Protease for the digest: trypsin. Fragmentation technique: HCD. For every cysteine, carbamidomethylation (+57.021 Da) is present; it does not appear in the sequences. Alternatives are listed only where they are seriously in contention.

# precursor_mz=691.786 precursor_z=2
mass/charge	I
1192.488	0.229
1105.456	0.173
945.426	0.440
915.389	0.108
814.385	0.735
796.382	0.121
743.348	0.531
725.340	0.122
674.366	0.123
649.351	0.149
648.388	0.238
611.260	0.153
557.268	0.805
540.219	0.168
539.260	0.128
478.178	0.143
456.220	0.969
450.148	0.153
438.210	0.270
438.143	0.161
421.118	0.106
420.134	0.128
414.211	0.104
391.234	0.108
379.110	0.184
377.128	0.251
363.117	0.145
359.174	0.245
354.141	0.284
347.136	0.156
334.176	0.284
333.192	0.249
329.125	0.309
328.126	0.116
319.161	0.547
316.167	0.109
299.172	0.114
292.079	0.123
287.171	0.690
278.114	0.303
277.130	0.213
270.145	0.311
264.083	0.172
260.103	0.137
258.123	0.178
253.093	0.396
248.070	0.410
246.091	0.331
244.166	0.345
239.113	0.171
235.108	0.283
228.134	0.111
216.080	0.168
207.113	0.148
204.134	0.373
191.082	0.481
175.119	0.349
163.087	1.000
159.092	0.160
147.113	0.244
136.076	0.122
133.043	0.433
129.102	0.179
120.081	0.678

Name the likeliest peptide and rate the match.
(carb)-FSCMAWTHDGK 99%

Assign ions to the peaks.
ion	m/z
immonium F	120.081
y1-H2O	129.102
immonium C(cam)	133.043
y1	147.113
immonium W	159.092
a1	163.087
b1	191.082
y2	204.134
internal-TH	239.113
internal-SC	248.070
internal-HD	253.093
internal-AW	258.123
b2-H2O	260.103
internal-CM-CO	264.083
b2	278.114
internal-CM	292.079
y3	319.161
internal-THD	354.141
internal-AWT	359.174
internal-CMA	363.117
internal-SCM	379.110
b3-H2O	420.134
b3	438.143
y4-H2O	438.210
internal-SCMA	450.148
y4	456.220
y5-H2O	539.260
internal-WTHD	540.219
y5	557.268
y6-H2O	725.340
y6	743.348
y7-H2O	796.382
y7	814.385
y8	945.426
y9	1105.456
y10	1192.488

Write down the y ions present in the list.
y1, y2, y3, y4, y5, y6, y7, y8, y9 and y10.

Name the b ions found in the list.
b1, b2 and b3.